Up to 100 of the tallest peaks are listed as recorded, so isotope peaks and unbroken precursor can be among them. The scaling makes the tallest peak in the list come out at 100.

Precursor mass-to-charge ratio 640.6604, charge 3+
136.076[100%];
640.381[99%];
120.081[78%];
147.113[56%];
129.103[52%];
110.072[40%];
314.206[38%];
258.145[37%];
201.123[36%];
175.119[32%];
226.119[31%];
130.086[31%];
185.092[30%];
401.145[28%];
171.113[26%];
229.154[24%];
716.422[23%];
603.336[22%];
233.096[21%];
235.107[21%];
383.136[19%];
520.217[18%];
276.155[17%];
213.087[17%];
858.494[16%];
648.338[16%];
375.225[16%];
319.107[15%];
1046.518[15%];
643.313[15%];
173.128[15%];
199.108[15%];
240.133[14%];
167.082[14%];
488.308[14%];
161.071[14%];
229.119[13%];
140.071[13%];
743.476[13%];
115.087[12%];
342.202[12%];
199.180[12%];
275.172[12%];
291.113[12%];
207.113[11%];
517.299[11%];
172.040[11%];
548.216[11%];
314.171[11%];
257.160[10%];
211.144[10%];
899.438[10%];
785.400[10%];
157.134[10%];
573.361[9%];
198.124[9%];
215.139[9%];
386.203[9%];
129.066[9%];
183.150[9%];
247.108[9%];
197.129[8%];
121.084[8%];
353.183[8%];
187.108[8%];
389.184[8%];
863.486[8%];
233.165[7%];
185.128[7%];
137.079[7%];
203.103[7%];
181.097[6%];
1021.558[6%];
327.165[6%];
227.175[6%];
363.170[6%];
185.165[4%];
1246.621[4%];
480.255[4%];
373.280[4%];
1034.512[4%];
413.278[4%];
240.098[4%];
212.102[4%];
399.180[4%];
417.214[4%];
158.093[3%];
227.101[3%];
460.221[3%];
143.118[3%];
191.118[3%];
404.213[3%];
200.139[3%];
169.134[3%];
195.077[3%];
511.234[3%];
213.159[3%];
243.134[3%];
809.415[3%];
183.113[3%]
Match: TPQYALSIFNHMLEQK 0.99
Elemental formula: C87H134N22O25S
Calculated mass: 1918.9611 Da
Backbone bonds with an ion: 11 of 15
Fragment ions: 147.113 y1, 275.172 y2, 404.213 y3, 517.299 y4, 648.338 y5, 785.400 y6, 899.438 y7, 1046.518 y8, 1246.621 y10, 199.108 b2, 327.165 b3, 129.103 y1-H2O, 130.086 y1-NH3, 257.160 y2-H2O, 258.145 y2-NH3, 386.203 y3-H2O, 181.097 b2-H2O, 171.113 a2, 314.206 int. LSI, 389.184 int. PQY, 399.180 int. FNH, 460.221 int. PQYA, 511.234 int. HMLE, 110.072 imm. H, 120.081 imm. F, 136.076 imm. Y, 121.084 imm. F 13C, 137.079 imm. Y 13C

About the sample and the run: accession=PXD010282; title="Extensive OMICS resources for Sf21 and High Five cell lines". Organisms in this study: Spodoptera frugiperda and Trichoplusia ni. Sample conditions: strain: Sf21; material: cells; extract: tryptic peptides, high pH reversed-phase prefractionated; method: MaxQuant Andromeda peak list, HCD FTMS. Digestion was done with trypsin. Fragments with a clear isotope pattern were recalculated as singly charged ions.